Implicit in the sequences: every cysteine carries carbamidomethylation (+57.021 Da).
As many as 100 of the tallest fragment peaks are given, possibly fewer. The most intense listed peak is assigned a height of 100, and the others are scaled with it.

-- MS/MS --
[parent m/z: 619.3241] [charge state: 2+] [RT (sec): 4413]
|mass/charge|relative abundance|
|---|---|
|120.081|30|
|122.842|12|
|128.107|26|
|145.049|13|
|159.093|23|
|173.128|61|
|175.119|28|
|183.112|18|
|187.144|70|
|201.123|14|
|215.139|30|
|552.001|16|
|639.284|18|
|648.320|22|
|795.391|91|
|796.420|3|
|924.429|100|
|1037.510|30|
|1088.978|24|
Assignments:
| m/z | ion |
|---|---|
| 924.43 | y6 |
| 795.39 | y5 |
| 187.14 | internal TL-CO |
| 173.13 | a2 |
| 1037.51 | y7 |
| 120.08 | imm F |
| 215.14 | internal TL |
| 175.12 | y1 |
| 159.09 | imm W |
| 648.32 | y4 |
| 183.11 | b2-H2O |
| 201.12 | b2 |
First choice: VTLEFWTWR
Confidence in the match: almost certain, 99%
Alternatives: none
Formula: C61H84N14O14; Monoisotopic mass: 1236.6291 Da; Error: +3.6 ppm; Share of listed intensity explained: 82%; Bond coverage: 5 of 8; Source protein: Uncharacterized protein (HMPREF9195_01512, A0AA87NTU1); Location: 32-40; Neutral mass: 1236.634 Da

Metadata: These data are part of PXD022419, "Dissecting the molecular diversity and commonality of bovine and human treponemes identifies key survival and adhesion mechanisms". Conditions of this sample: material: cell pellet. Cleavage enzyme: trypsin. The measurements were made on Q Exactive.